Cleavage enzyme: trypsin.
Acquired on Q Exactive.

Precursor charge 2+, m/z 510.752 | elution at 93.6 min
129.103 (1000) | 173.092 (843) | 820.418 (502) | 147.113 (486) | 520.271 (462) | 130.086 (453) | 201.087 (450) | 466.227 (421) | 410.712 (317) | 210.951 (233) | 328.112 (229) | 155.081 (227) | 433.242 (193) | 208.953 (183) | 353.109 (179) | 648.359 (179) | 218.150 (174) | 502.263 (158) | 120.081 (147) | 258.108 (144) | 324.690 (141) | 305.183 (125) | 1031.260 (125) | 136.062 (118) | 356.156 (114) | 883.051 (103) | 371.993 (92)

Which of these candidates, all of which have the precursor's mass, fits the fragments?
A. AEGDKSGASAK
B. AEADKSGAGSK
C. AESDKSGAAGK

A
b and y ions with a match: 11 for A, 4 for B and 4 for C.

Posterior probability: 99%
Labelled peaks:
- 129.10: y1-H2O
- 130.09: y1-NH3
- 147.11: y1
- 173.09: a2
- 201.09: b2
- 218.15: y2
- 258.11: b3
- 305.18: y3
- 324.69: y7^2
- 410.71: y9^2
- 433.24: y5
- 466.23: y10-H2O^2
- 502.26: y6-H2O
- 520.27: y6
- 648.36: y7
- 820.42: y9